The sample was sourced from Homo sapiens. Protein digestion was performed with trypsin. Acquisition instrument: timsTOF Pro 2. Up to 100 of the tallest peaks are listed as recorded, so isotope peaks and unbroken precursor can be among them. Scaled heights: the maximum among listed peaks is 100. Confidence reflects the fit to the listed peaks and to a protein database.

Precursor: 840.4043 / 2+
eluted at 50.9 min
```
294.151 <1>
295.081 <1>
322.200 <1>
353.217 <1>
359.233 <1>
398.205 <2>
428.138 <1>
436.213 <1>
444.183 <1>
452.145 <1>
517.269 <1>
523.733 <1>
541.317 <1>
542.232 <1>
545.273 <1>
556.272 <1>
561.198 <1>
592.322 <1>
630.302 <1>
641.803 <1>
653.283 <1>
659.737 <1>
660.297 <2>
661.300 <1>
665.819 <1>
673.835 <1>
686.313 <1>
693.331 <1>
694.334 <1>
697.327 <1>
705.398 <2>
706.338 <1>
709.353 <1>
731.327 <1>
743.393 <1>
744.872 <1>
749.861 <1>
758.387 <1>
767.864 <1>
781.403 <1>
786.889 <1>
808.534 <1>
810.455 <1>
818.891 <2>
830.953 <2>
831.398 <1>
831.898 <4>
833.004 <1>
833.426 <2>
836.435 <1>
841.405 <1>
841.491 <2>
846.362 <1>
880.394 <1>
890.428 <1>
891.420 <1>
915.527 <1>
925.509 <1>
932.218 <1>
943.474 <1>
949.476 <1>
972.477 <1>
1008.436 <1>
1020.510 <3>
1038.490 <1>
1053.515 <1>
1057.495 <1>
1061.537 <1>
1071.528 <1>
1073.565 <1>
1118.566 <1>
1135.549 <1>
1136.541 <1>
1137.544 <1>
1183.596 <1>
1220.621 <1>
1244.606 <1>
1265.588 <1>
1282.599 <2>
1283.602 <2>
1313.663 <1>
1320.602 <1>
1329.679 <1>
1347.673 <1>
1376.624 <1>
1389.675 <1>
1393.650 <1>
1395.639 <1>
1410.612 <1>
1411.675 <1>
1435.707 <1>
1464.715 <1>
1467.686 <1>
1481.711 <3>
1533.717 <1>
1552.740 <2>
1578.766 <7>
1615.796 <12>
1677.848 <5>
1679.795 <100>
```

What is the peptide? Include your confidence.
TPAQFDADELRAAM[+15.9949]K - 99%

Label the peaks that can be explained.
294.151 is y2 | 398.205 is b4 | 545.273 is b5 | 592.322 is y5 | 641.803 is y11^2 | 660.297 is b6 | 661.300 is b6 isotope | 697.327 is y12-17^2 | 705.398 is y6 | 731.327 is b7 | 831.398 is parent-18^2 | 831.898 is parent-17^2 | 846.362 is b8 | 949.476 is y8 | 1020.510 is y9 | 1135.549 is y10 | 1244.606 is b11 | 1265.588 is y11-17 | 1282.599 is y11 | 1283.602 is y11 isotope | 1393.650 is y12-17 | 1481.711 is y13 | 1533.717 is b14 | 1578.766 is y14 | 1679.795 is parent